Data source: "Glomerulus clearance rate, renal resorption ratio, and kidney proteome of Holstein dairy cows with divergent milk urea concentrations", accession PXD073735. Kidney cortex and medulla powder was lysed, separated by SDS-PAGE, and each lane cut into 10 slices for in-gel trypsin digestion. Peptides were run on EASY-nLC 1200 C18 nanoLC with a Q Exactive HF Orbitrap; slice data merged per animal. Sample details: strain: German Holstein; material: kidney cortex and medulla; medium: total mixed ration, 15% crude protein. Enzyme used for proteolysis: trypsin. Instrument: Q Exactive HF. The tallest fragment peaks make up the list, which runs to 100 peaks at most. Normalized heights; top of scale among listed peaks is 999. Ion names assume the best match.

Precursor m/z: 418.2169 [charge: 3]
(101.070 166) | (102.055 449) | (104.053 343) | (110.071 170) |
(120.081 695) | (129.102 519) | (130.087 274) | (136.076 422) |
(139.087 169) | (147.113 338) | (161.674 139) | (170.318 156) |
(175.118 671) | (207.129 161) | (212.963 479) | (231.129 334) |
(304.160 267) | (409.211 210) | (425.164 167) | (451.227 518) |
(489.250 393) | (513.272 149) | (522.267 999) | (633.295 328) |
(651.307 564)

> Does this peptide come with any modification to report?
No.

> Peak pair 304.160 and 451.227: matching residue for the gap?
The two peaks differ by 147.067; this matches phenylalanine (F), residue mass 147.068.

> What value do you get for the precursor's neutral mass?
1251.629 Da, found by subtracting 1.00728 from the m/z and multiplying the difference by 3.

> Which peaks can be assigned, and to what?
| m/z | ion |
|---|---|
| 101.070 | imm Q |
| 102.055 | imm E |
| 104.053 | imm M |
| 120.081 | imm F |
| 175.118 | y1 |
| 304.160 | y2 |
| 451.227 | y3 |
| 489.250 | b4 |
| 522.267 | y4 |
| 633.295 | y5-H2O |
| 651.307 | y5 |

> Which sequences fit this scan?
  TKQMLEAFER (confidence 0.99)

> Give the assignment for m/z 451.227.
Assignment for m/z 451.227: y3, i.e. the last 3 residues (FER), charge 1+.

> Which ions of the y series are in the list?
y1, y2, y3, y4 and y5.